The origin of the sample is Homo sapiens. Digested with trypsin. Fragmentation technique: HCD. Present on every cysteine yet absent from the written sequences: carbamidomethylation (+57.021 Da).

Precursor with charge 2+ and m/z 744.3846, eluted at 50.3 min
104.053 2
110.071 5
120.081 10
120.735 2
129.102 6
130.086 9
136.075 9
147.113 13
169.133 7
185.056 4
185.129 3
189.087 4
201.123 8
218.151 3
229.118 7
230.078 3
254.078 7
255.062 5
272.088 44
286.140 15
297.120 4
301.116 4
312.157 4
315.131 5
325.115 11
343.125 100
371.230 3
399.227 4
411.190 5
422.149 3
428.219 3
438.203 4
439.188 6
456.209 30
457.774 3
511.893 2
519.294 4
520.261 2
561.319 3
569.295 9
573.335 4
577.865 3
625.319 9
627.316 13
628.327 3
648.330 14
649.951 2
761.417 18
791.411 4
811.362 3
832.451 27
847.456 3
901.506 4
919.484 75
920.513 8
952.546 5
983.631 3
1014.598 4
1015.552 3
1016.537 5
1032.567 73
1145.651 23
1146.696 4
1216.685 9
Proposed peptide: [Acetyl]-DNALLSAIEESRK
Confidence in the match: confident
Alternatives: none in contention
Modifications: acetylation on the N-terminus
Mass error: -5.4 ppm
Matched intensity: 73%
Bond coverage: 9 of 12
Source protein: Nuclear pore complex protein Nup93 (NUP93, Q8N1F7)
Precursor neutral mass: 1486.755 Da
Order taken from the database: D1-N2, E10-R12
Fragment annotation:
129.102: y1-H2O
130.086: y1-NH3
147.113: y1
185.129: int. AL
201.123: int. LS
254.078: b2-H2O
255.062: b2-NH3
272.088: b2
315.131: a3
325.115: b3-H2O
343.125: b3
438.203: b4-H2O
439.188: b4-NH3
456.209: b4
519.294: y4
569.295: b5
573.335: y10 2+
648.330: y5
761.417: y6
832.451: y7
919.484: y8
1015.552: y9-NH3
1032.567: y9
1145.651: y10
1216.685: y11